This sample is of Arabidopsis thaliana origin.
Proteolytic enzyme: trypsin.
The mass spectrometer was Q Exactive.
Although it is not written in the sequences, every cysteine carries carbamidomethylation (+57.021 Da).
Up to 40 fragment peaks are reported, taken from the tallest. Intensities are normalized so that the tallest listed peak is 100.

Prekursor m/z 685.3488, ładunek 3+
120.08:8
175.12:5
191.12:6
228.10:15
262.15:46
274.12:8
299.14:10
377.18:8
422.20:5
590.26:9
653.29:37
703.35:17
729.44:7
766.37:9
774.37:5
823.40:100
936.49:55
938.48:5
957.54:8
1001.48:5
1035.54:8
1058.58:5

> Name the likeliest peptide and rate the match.
LCSASAIASGTVLGLFEDSR, probability 99%

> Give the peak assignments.
immonium F: 120.08
y1: 175.12
y2: 262.15
b2: 274.12
y3: 377.18
b6: 590.26
y5: 653.29
b7: 703.35
y6: 766.37
b8: 774.37
y7: 823.40
y8: 936.49
b11-H2O: 1001.48
y9: 1035.54